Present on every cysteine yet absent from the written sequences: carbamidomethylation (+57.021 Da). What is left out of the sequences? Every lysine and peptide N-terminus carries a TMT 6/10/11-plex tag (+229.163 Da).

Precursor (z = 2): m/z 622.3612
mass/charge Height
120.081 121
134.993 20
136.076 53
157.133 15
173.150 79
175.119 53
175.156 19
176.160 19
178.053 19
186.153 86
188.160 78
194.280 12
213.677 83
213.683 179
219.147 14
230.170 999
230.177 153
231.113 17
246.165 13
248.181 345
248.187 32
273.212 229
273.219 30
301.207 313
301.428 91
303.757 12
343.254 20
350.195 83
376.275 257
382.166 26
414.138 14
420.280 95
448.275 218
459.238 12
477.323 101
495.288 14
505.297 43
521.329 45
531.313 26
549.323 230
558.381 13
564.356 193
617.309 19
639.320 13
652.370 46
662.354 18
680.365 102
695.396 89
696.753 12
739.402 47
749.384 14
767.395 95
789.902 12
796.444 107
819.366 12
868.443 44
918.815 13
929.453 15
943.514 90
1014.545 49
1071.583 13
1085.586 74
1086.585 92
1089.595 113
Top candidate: AFTMSTK (prob. 99%)
PTMs: only the fixed ones | Theoretical neutral mass: 1242.7048 Da | Explained intensity: 63% | Cleavages seen: 6 of 6 | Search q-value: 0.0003 | Protein match: NPC intracellular cholesterol transporter 1 (Npc1, O35604) | Location: 1173-1179 | Protein's organism: Mus musculus
Fragment ions:
y1	376.28
y2	477.32
y3	564.36
y4	695.40
y5	796.44
y6	943.51
b1	301.21
b2	448.28
b3	549.32
b4	680.37
b5	767.40
b6	868.44
b3-H2O	531.31
b4-H2O	662.35
b5-H2O	749.38
a1	273.21
a2	420.28
a3	521.33
a4	652.37
a5	739.40
imm. F	120.08
intact tag	230.17

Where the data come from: The material is from Mus musculus. Hippocampus extracted with RIPA; insoluble pellet in 8 M urea/2% SDS, in-gel digestion, TMT labeling, basic pH RP-HPLC into 80 fractions, 2.5 h C18 nanoLC gradient, Q Exactive HF data-dependent MS/MS. Conditions of this sample: run type: fraction series; material: hippocampus; time: 12 months of age; extract: RIPA-insoluble fraction (8 M urea, 2% SDS); tmt mix: wild type and N40K transgenic; fraction: 29. The digesting enzyme was trypsin. Spectra from Q Exactive HF, fragmentation method HCD.